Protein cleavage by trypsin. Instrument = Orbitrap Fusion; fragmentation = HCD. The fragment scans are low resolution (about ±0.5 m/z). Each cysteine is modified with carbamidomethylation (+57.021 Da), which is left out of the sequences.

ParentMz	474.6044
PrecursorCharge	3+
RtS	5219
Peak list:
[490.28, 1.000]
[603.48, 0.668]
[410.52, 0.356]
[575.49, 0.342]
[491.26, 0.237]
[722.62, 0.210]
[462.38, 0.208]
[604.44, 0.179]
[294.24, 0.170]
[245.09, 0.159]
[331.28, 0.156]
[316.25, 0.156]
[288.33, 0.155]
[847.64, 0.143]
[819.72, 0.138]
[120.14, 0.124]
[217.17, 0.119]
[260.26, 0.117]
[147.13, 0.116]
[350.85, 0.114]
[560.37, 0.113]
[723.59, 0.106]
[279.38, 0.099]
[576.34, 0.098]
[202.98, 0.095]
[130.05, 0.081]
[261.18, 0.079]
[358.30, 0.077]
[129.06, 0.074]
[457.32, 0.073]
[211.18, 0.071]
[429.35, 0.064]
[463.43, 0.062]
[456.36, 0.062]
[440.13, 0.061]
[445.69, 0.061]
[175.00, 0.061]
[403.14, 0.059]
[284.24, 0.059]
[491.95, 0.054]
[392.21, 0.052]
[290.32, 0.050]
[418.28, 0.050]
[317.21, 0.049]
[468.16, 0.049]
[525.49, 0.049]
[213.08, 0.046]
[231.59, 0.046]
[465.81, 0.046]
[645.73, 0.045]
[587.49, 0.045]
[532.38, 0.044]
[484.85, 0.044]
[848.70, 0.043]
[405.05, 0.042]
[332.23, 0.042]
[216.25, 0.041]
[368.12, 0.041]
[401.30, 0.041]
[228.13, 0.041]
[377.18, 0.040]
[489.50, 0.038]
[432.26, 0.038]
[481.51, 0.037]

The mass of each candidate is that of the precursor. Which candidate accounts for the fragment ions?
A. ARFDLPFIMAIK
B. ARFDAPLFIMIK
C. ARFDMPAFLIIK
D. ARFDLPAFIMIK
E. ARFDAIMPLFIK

A

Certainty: almost certain
Fragment annotation: 147.13 (y1) | 260.26 (y2) | 331.28 (y3) | 462.38 (y4) | 575.49 (y5) | 288.33 (y5++) | 722.62 (y6) | 819.72 (y7) | 410.52 (y7++) | 228.13 (b2) | 490.28 (b4) | 603.48 (b5) | 350.85 (b6++) | 847.64 (b7) | 211.18 (b2-NH3) | 358.30 (b3-NH3) | 120.14 (imm. F) | 463.43 (y4 M+1) | 491.26 (b4 M+1) | 576.34 (y5 M+1) | 604.44 (b5 M+1) | 723.59 (y6 M+1) | 848.70 (b7 M+1)